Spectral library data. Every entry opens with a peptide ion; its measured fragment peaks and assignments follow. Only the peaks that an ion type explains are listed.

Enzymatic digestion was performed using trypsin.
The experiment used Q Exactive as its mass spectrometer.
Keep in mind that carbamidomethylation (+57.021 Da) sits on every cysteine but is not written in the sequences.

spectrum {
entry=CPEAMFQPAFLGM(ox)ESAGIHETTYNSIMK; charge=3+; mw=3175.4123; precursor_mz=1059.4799
"ProductMz","I (%)","annotation"
"387.13","100","b3"
"458.17","85","b4"
"589.21","40","b5"
"278.15","37","y2"
"258.09","36","b2"
"298.14","34","int. PEA"
"1223.57","33","y10"
"316.17","31","int. PAF"
"736.28","28","b6"
"864.34","24","b7"
"1393.68","22","y12"
"276.13","20","int. FQ"
"1086.52","20","y9"
"1157.05","17","y21^2"
"478.27","16","y4"
"1125.55","15","y21-CH4SO^2 iso1"
"430.17","14","a4"
"592.31","14","y5"
"429.18","13","int. PEAM"
"227.10","13","int. PE"
"957.47","13","y8"
"1551.75","13","y14"
"755.38","12","y6"
"429.25","11","int. PAFL"
"561.22","11","a5"
"1884.84","10","y17"
"1820.84","10","y17-CH4SO"
"440.16","10","b4-H2O"
"856.42","10","y7"
"704.31","9","int. PEAMFQ"
"846.33","8","b7-H2O"
"708.28","8","a6"
"1032.43","7","b9"
"407.17","7","int. MFQ"
"230.10","7","a2"
"240.08","7","b2-H2O"
"1464.72","6","y13"
"1125.05","6","y21-CH4SO^2"
"446.21","4","int. NSIM"
"315.17","4","int. NSI"
"571.20","4","b5-H2O"
"576.25","4","int. PEAMF"
"267.11","3","int. HE"
"1933.92","3","y18-CH4SO"
"332.13","3","int. EAM"
"251.12","3","int. MF-CO"
"1680.79","3","y15"
"369.12","3","b3-H2O"
"486.27","3","int. PAFLG"
"279.12","3","int. MF"
"1336.66","3","y11"
"391.24","3","y3"
"260.14","2","y2-H2O"
"836.34","2","a7"
}
Probability correct: 99%